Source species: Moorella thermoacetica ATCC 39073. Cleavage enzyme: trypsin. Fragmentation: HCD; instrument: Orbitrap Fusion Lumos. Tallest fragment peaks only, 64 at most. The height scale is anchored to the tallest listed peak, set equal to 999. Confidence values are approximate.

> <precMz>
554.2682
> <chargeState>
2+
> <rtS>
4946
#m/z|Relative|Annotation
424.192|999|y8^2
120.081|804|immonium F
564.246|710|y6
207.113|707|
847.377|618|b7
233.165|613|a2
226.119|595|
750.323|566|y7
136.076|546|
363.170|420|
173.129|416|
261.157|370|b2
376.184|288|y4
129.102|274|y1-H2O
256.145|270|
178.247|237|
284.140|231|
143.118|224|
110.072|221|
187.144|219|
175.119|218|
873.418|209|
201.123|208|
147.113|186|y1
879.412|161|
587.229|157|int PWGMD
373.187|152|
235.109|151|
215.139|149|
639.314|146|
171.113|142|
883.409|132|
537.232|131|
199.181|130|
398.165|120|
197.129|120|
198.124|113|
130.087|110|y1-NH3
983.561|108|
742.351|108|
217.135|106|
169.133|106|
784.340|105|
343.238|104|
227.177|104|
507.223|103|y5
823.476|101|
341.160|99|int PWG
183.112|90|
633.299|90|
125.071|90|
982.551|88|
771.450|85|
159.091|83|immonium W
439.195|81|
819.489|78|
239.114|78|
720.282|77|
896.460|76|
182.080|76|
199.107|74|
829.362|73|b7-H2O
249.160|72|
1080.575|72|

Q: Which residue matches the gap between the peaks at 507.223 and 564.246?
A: A residue mass of 57.021, that of glycine (G), matches the observed gap of 57.023.

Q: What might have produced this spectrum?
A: FLPWGMDGGK (confidence 0.99)

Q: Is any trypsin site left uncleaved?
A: None were missed.